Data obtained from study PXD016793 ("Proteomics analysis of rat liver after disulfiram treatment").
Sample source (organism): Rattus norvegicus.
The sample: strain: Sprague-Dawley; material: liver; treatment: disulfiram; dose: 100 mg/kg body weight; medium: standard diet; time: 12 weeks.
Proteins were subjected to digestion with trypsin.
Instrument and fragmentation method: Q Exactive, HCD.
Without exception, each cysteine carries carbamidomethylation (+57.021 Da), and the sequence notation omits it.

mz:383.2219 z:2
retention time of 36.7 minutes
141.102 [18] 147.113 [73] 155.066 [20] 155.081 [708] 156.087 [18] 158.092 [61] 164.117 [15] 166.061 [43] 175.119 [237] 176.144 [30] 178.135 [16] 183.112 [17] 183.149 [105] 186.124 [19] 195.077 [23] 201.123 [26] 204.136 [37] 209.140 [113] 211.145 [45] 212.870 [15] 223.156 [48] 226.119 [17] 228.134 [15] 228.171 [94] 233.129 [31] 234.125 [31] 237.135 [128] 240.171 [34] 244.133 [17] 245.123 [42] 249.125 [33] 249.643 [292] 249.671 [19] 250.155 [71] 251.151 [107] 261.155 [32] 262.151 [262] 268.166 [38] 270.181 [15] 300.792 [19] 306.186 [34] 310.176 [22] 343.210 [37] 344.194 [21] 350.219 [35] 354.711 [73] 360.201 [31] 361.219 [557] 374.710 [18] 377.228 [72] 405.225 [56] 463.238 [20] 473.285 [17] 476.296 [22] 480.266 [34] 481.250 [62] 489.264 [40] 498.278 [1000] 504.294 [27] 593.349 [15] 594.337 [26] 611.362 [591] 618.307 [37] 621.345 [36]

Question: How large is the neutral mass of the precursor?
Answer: Neutral mass = 2 × (m/z − 1.00728) = 764.429 Da.

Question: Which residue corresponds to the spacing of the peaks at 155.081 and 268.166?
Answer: The two peaks differ by 113.085; this matches leucine or isoleucine (L/I), residue mass 113.084.

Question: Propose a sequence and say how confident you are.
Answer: GPLHVSR
Assignment confidence: 0.99
Competing matches: none

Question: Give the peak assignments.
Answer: 175.119 -> y1, 262.151 -> y2, 361.219 -> y3, 498.278 -> y4, 249.643 -> y4++, 611.362 -> y5, 306.186 -> y5++, 354.711 -> y6++, 155.081 -> b2, 268.166 -> b3, 405.225 -> b4, 504.294 -> b5, 158.092 -> y1-NH3, 245.123 -> y2-NH3, 343.210 -> y3-H2O, 344.194 -> y3-NH3, 480.266 -> y4-H2O, 481.250 -> y4-NH3, 593.349 -> y5-H2O, 594.337 -> y5-NH3, 250.155 -> b3-H2O, 240.171 -> a3, 377.228 -> a4, 476.296 -> a5, 374.710 -> p-NH3++, 183.149 -> int. PL-CO, 209.140 -> int. HV-CO, 211.145 -> int. PL, 223.156 -> int. LH-CO, 237.135 -> int. HV, 251.151 -> int. LH, 350.219 -> int. LHV, 156.087 -> b2 13C

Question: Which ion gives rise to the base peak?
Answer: The annotation at m/z 498.278 is y4, which stands for the last 4 residues (HVSR), charge 1+.